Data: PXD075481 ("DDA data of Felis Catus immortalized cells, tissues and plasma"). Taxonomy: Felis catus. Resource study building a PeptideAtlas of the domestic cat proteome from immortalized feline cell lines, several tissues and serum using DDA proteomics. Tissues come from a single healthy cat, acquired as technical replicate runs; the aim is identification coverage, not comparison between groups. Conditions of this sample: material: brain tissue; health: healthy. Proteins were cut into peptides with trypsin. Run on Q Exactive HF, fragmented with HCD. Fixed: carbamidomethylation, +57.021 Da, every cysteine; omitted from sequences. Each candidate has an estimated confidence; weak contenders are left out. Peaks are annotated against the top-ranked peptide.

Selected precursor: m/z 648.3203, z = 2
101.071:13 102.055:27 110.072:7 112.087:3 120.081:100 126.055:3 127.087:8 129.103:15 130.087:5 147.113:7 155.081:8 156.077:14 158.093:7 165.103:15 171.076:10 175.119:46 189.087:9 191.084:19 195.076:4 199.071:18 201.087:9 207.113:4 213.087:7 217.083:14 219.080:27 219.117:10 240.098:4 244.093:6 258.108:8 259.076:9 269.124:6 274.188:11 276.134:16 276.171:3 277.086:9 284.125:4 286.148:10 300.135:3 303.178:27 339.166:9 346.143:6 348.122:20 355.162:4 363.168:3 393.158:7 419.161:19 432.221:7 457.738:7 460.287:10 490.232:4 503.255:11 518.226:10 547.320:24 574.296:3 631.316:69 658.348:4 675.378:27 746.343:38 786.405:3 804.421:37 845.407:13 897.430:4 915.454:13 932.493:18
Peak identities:
imm F: 120.081
y1: 175.119
y7: 804.421
y6: 675.378
a1: 102.055
y5: 547.320
b2-H2O: 199.071
int FQ: 276.134
b2: 217.083
imm Q: 101.071
y8-NH3: 915.454
y2: 274.188
y4: 460.287
a2: 189.087
int QE: 258.108
y1-NH3: 158.093
y8-H2O++: 457.738
b3-H2O: 346.143
int QE-H2O: 240.098
y6-NH3: 658.348
int SFQ: 363.168
y7-H2O: 786.405
imm R-NH3: 112.087
Best candidate: ESFQEQSSVVR
Reliability: 99%
PTMs: none | Molecular formula: C54H86N16O21 | Calculated mass: 1294.6153 Da | Matched intensity: 46% | Cleavages seen: 7 of 10 | Protein: Peptidase S1 domain-containing protein (KLK6, A0ABI8AJM0) | Organism: Felis catus | Residues the ladder does not order: E1-S2, F3-Q4, S8-V9